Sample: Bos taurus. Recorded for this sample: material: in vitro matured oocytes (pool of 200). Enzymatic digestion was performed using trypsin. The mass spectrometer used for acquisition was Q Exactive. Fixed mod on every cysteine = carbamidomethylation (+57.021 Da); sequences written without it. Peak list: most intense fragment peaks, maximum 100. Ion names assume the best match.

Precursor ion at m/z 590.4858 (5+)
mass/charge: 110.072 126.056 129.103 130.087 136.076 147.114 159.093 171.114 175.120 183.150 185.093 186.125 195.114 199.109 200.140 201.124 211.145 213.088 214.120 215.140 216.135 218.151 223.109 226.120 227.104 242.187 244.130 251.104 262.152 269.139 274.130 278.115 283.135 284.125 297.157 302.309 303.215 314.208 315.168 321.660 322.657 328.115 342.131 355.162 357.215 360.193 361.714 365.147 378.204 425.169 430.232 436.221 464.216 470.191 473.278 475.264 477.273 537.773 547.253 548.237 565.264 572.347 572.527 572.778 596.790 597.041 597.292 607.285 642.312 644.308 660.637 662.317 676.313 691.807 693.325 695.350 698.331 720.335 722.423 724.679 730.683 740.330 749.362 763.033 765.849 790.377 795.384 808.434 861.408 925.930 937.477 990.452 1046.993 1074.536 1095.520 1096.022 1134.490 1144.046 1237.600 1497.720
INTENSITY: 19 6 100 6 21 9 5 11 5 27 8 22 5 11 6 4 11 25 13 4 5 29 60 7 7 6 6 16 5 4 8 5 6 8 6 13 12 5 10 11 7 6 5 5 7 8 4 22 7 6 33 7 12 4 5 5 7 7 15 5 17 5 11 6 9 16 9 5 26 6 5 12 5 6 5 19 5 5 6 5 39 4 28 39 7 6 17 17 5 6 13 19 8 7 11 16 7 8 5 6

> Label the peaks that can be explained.
129.10 (y1-H2O); 223.11 (a2); 763.03 (y18³⁺); 730.68 (y17³⁺); 749.36 (y11²⁺); 183.15 (internal PI-CO); 365.15 (b3); 186.13 (internal NV-CO); 136.08 (Imm-Y); 695.35 (y5); 110.07 (Imm-H); 990.45 (y15²⁺); 565.26 (b5); 795.38 (y19³⁺); 808.43 (y6); 1096.02 (y17²⁺ M+1); 251.10 (b2); 547.25 (b5-H2O); 937.48 (y7); 214.12 (internal NV); 464.22 (b4); 303.22 (y2); 662.32 (b6); 211.15 (internal PI); 199.11 (internal TP); 171.11 (internal TP-CO); 1095.52 (y17²⁺); 315.17 (internal NVT); 147.11 (y1); 1046.99 (y16²⁺); 1144.05 (y18²⁺); 436.22 (a4); 537.77 (y8²⁺); 1074.54 (y8); 297.16 (internal NVT-H2O); 644.31 (b6-H2O); 1497.72 (y11); 130.09 (y1-NH3); 925.93 (y14²⁺); 698.33 (y16³⁺); 1237.60 (y9); 548.24 (b5-NH3); 660.64 (y15³⁺); 861.41 (y13²⁺); 195.11 (internal PP); 278.12 (internal YN); 693.33 (internal PIEESH); 201.12 (internal VT)

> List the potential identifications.
SYNVTPPPIEESHPYYHEIYNDRK - 0.99

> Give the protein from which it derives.
Bisphosphoglycerate mutase (BPGM, Q3T014), residues 118 to 141 (other genes whose proteins hold it: 2).

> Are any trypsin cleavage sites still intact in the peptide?
1 missed, following R23.

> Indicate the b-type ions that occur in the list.
b2, b3, b4, b5 and b6.